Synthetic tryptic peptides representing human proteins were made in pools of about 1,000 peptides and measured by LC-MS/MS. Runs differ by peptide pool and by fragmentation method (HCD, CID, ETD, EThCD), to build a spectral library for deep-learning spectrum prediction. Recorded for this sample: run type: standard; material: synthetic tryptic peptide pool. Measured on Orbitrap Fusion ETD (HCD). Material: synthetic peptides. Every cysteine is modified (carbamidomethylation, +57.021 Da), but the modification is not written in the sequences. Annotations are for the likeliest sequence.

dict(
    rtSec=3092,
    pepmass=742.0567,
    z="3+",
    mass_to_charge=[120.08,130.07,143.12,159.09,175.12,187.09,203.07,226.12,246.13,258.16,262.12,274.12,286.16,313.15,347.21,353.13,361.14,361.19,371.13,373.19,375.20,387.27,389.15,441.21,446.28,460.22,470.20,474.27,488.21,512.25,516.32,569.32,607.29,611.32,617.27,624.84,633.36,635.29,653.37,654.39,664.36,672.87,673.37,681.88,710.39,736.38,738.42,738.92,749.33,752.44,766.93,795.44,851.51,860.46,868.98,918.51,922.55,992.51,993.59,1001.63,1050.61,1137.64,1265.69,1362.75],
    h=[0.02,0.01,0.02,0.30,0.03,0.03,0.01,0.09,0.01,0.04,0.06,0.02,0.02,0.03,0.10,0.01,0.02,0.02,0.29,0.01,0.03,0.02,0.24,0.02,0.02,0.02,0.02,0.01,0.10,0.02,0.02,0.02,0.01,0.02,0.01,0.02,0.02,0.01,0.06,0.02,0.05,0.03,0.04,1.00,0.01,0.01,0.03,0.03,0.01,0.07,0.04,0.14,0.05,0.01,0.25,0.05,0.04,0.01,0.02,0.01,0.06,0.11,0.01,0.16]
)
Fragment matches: 175.12 y1+ +R, 387.27 y3+ +IV, 516.32 y4+ +E, 653.37 y5+ +H, 752.44 y6+ +V, 851.51 y7+ +V, 922.55 y8+ +A, 993.59 y9+ +A, 1050.61 y10+ +G, 1137.64 y11+ +S, 569.32 y11++, 1265.69 y12+ +Q, 633.36 y12++, 1362.75 y13+ +P, 681.88 y13++, 274.12 b2+ +SW, 373.19 b3+ +V, 624.84 y12-NH3++, 672.87 y13-H2O++, 673.37 y13-NH3++, 246.13 a2+, 736.38 p-NH3+++, 226.12 int(PQ), 258.16 int(WV-CO), 262.12 int(FGG), 286.16 int(WV), 313.15 int(PQS), 361.19 int(VFGG), 375.20 int(FGGI), 441.21 int(PQSGA), 512.25 int(PQSGAA), 120.08 Imm-F, 159.09 Imm-W, 654.39 y5+ isotope
Possible identities:
1. SWVFGGIDPQSGAAVVHEIVR (high)
Elemental formula: C101H154N28O29
Calculated mass: 2223.1437 Da
Precursor mass error: +2.1 ppm
Matched intensity: 61%
Cleavages seen: 14 of 20
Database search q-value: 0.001
Precursor neutral mass: 2223.148 Da
Specificity: one end was not made by the enzyme
Residues whose order the peaks leave open: S1-W2, F4-D8, I19-V20